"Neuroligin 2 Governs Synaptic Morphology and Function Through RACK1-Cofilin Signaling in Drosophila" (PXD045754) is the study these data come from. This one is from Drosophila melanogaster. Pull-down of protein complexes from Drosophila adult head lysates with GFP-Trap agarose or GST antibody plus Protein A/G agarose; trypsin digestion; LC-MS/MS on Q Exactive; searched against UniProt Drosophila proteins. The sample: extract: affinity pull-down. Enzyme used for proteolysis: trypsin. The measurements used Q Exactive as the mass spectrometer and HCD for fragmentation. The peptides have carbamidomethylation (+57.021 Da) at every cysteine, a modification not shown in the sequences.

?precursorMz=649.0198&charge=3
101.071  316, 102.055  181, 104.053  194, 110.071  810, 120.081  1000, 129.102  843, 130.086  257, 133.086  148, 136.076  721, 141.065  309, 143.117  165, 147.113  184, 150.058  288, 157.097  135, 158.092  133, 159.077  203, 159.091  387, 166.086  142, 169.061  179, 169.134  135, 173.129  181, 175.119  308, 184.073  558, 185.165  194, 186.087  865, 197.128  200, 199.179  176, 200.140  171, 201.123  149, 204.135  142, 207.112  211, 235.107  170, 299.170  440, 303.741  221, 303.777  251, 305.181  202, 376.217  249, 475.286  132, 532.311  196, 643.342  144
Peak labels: y(1) +K = 147.11, y(2) +G = 204.14, y(3) +T = 305.18, y(4) +A = 376.22, y(5) +V = 475.29, y(6) +G = 532.31, b(2) +AN = 186.09, b(3) +I = 299.17, y(1)-H2O = 129.10, y(1)-NH3 = 130.09, b(2)-NH3 = 169.06, a(2) = 158.09, precursor-NH3 3+ = 643.34, imm. Q = 101.07, imm. M = 104.05
Call: ANIILDMATLTGAQGVATGK
Estimated probability: 90%
Runners-up: nothing close
Molecular formula: C83H145N23O28S | Calculated mass: 1944.0350 Da | Precursor error: +1.3 ppm | Share of listed intensity explained: 38% | Backbone bonds with an ion: 8 of 19 | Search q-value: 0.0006 | Source protein: Granny smith, isoform F (grsm, A0A0C4FEI8) | Residues the ladder does not order: A1-N2, I4-Q14